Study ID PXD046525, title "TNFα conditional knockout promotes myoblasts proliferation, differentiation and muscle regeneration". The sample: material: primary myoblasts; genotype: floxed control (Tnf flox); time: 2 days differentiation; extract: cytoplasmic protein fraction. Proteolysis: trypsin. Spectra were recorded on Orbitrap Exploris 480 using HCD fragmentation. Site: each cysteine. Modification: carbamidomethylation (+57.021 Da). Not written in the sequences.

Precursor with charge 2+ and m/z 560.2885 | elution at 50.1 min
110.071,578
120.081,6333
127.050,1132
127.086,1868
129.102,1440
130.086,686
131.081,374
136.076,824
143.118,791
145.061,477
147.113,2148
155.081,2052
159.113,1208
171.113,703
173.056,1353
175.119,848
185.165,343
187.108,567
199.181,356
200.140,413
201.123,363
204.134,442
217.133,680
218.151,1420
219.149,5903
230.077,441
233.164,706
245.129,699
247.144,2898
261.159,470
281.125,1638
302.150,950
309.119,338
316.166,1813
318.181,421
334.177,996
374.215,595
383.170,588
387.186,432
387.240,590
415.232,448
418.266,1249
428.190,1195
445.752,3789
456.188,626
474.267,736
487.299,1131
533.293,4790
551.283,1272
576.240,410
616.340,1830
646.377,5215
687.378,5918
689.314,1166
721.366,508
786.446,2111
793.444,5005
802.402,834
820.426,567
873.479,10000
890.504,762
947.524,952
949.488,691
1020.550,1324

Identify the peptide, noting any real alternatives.
GDGPFIDSLAK (near certain)

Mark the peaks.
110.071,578 [?]
120.081,6333 [imm(F)]
127.050,1132 [?]
127.086,1868 [internal GP-28]
129.102,1440 [y1-18]
130.086,686 [y1-17]
131.081,374 [?]
136.076,824 [?]
143.118,791 [?]
145.061,477 [a2]
147.113,2148 [y1]
155.081,2052 [internal GP]
159.113,1208 [?]
171.113,703 [?]
173.056,1353 [b2]
175.119,848 [?]
185.165,343 [?]
187.108,567 [?]
199.181,356 [?]
200.140,413 [y2-18]
201.123,363 [y2-17]
204.134,442 [?]
217.133,680 [internal PF-28]
218.151,1420 [y2]
219.149,5903 [?]
230.077,441 [b3]
233.164,706 [internal FI-28]
245.129,699 [internal PF]
247.144,2898 [?]
261.159,470 [internal FI]
281.125,1638 [?]
302.150,950 [internal GPF]
309.119,338 [b4-18]
316.166,1813 [?]
318.181,421 [?]
334.177,996 [?]
374.215,595 [?]
383.170,588 [?]
387.186,432 [internal DSLA]
387.240,590 [?]
415.232,448 [internal GPFI]
418.266,1249 [y4]
428.190,1195 [?]
445.752,3789 [y8^2+]
456.188,626 [b5-18]
474.267,736 [y9^2+]
487.299,1131 [?]
533.293,4790 [y5]
551.283,1272 [parent-18^2+]
576.240,410 [?]
616.340,1830 [?]
646.377,5215 [y6]
687.378,5918 [?]
689.314,1166 [?]
721.366,508 [?]
786.446,2111 [?]
793.444,5005 [y7]
802.402,834 [?]
820.426,567 [?]
873.479,10000 [y8-17]
890.504,762 [y8]
947.524,952 [y9]
949.488,691 [?]
1020.550,1324 [?]
Further peaks fit a co-eluting peptide: VFSVAELQAR (2+, m/z 560.32): y1 175.12, b2 247.14, b3 334.18, y3 374.22, y4 487.30, y5 616.34, y6 687.38, y7 786.45, y9 1020.55